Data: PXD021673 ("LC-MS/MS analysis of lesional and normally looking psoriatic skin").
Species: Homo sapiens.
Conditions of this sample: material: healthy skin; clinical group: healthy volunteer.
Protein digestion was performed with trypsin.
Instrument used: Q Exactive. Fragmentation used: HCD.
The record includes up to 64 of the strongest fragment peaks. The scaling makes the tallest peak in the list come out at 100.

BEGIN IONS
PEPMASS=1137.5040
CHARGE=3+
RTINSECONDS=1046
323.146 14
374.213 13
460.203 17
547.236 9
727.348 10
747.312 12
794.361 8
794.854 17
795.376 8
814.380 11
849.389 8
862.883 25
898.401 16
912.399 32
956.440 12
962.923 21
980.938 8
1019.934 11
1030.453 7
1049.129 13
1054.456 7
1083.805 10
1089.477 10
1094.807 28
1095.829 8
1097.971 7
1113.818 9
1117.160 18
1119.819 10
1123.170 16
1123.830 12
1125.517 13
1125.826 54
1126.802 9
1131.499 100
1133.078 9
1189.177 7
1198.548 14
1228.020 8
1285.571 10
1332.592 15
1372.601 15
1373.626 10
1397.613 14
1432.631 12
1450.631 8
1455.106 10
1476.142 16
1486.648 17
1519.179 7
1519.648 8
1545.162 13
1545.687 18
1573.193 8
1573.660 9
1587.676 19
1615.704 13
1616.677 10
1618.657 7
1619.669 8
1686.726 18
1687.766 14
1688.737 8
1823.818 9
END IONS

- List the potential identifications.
  AGHGHSAESSRQSGTHHAENSSGGQAASSHEQAR, very high, 99%

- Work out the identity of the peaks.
  - 323.146: b(4)
- 374.213: y(3)
- 460.203: b(5)
- 547.236: b(6)
- 727.348: y(6)
- 747.312: b(8)
- 794.361: b(16)++
- 814.380: y(7)
- 862.883: b(17)++
- 898.401: b(18)++
- 912.399: y(18)++
- 956.440: y(9)
- 962.923: b(19)++
- 980.938: y(19)++
- 1019.934: b(20)++
- 1049.129: y(31)+++
- 1054.456: b(21)-H2O++
- 1094.807: y(32)+++
- 1097.971: b(22)-H2O++
- 1113.818: y(33)+++
- 1131.499: precursor-H2O+++
- 1198.548: y(12)
- 1228.020: b(25)++
- 1285.571: y(13)
- 1332.592: y(26)++
- 1372.601: y(14)
- 1432.631: y(28)++
- 1450.631: b(15)
- 1476.142: y(29)++
- 1486.648: y(15)
- 1573.193: y(31)++
- 1587.676: b(16)
- 1615.704: y(16)
- 1686.726: y(17)
- 1823.818: y(18)